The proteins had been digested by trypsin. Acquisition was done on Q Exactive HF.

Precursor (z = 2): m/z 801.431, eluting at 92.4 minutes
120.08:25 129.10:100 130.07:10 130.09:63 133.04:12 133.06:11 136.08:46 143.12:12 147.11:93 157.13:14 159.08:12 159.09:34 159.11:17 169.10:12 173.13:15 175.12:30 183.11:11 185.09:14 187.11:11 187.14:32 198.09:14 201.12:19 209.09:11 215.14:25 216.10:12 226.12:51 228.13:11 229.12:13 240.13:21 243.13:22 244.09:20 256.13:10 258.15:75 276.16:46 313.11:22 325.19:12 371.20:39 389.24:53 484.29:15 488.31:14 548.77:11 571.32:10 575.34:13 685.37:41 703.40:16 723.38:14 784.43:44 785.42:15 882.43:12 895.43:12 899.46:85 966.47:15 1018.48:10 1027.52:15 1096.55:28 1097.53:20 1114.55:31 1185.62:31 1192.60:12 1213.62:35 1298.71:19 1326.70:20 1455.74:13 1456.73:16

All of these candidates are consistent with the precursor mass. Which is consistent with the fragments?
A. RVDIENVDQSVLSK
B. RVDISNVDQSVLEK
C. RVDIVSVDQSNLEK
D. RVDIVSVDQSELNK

B = RVDISNVDQSVLEK.

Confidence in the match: 99%
Peak assignments: 129.10 -> y1-18; 130.09 -> y1-17; 147.11 -> y1; 159.11 -> internal-SV-28; 169.10 -> internal-SV-18; 173.13 -> internal-IS-28; 183.11 -> internal-IS-18; 187.11 -> internal-SV; 198.09 -> internal-QS-18; 201.12 -> internal-IS; 215.14 -> internal-LE-28; 216.10 -> internal-QS; 229.12 -> internal-DI; 243.13 -> internal-LE; 244.09 -> internal-DQ; 258.15 -> y2-18; 276.16 -> y2; 371.20 -> b3; 389.24 -> y3; 484.29 -> b4; 488.31 -> y4; 548.77 -> b10-18^2+; 571.32 -> b5; 575.34 -> y5; 685.37 -> b6; 703.40 -> y6; 723.38 -> y13^2+; 784.43 -> b7; 882.43 -> b8-17; 899.46 -> b8; 1027.52 -> b9; 1096.55 -> b10-18; 1097.53 -> b10-17; 1114.55 -> b10; 1185.62 -> a11; 1213.62 -> b11; 1298.71 -> a12; 1326.70 -> b12; 1455.74 -> b13